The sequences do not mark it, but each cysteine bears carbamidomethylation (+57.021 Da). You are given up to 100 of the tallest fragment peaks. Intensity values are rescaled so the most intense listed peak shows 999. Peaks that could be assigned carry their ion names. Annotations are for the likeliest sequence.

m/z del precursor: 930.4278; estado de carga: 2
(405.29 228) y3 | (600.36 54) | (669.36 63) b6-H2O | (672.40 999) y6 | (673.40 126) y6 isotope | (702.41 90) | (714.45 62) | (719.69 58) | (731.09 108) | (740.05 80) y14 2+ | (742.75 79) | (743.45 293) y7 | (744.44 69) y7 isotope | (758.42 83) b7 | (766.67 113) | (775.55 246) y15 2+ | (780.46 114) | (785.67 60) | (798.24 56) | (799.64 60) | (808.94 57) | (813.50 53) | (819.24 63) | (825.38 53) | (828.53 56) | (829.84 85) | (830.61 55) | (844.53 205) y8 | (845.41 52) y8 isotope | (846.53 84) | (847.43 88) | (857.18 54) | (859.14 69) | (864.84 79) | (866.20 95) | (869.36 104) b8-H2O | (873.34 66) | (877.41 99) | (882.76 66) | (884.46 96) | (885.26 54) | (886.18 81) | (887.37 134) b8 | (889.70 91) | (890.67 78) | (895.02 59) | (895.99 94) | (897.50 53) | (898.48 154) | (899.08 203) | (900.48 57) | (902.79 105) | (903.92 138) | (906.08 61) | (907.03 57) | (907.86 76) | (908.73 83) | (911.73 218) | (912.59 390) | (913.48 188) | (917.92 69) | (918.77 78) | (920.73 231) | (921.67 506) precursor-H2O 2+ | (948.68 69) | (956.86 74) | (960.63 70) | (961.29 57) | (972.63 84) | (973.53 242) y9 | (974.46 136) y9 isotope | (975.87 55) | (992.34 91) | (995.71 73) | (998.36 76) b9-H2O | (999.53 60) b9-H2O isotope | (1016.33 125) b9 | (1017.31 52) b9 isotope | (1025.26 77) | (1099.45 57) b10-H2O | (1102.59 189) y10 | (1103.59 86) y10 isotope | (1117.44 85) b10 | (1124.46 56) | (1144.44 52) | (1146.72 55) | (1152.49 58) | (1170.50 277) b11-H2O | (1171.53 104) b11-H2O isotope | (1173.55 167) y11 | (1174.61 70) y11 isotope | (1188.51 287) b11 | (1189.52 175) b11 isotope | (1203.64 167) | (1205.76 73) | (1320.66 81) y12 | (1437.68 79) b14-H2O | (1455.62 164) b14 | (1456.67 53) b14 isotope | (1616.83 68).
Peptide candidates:
1) YFAGTM(ox)AEETAPAVTER	99%
Modifications: oxidation on M6
Formula: C80H122N20O29S
Calculated monoisotopic mass: 1858.8407 Da
Mass error: +0.2 ppm
Matched intensity: 50%
Bonds covered: 10 of 16
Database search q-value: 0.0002
From protein: Regucalcin (RGN, A0A3Q2HW82)
Location: 113-129
Precursor neutral mass: 1858.841 Da
Stretches of unproven order: Y1-F2, G4-T5, P12-V14, T15-R17

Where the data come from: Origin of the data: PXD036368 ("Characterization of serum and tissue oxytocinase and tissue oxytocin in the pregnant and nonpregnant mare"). This one is from Equus caballus. The digest was prepared with trypsin. Tandem mass spectra were obtained on Orbitrap Fusion. Fragment m/z values are accurate only to about 0.5.